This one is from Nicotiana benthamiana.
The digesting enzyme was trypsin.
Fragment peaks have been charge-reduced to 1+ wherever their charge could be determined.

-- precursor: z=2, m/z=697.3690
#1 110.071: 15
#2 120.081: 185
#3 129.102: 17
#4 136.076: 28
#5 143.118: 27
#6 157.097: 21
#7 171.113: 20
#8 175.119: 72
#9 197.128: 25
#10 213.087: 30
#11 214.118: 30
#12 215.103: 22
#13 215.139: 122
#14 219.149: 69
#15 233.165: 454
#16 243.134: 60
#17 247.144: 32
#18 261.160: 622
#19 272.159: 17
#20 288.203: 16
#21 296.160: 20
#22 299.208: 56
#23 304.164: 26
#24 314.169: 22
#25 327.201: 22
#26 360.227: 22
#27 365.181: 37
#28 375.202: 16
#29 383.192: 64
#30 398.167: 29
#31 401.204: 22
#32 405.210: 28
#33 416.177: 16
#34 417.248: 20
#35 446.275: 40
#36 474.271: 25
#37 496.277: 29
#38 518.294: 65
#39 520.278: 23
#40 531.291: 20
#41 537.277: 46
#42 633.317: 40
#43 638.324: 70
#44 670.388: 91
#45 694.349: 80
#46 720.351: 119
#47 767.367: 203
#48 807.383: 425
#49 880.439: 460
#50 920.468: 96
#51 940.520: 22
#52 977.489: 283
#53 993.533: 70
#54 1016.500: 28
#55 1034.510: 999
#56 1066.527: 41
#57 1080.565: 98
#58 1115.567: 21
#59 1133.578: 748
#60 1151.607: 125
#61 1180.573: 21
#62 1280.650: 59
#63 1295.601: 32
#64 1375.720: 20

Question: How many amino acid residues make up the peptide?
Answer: Peptide length = 13 residues.

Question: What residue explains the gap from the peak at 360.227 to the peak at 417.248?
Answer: The residue matching the gap of 57.021 is glycine (G), residue mass 57.021.

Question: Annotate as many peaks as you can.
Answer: 175.119: y1 +R, 304.164: y2 +E, 405.210: y3 +T, 518.294: y4 +I, 633.317: y5 +D, 720.351: y6 +S, 807.383: y7 +S, 920.468: y8 +L, 977.489: y9 +G, 1034.510: y10 +G, 1133.578: y11 +V, 1280.650: y12 +F, 261.160: b2 +IF, 360.227: b3 +V, 417.248: b4 +G, 474.271: b5 +G, 1016.500: y10-H2O, 1115.567: y11-H2O, 233.165: a2, 446.275: a5, 129.102: int(VG-CO), 143.118: int(GL-CO), 157.097: int(VG), 171.113: int(GL), 197.128: int(IT-H2O), 214.118: int(VGG), 215.139: int(IT), 219.149: int(FV-CO), 247.144: int(FV), 327.201: int(VGGL), 120.081: imm F

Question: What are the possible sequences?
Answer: IFVGGLSSDITER
Match probability: 0.99

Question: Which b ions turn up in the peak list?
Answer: b2, b3, b4 and b5.

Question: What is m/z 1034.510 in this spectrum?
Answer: What appears at m/z 1034.510 is y10, namely the last 10 residues (GGLSSDITER), charge 1+.

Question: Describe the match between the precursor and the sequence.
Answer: The computed m/z is 697.3697; the error is therefore -1.0 ppm.

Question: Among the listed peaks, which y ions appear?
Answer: y1, y2, y3, y4, y5, y6, y7, y8, y9, y10, y11 and y12.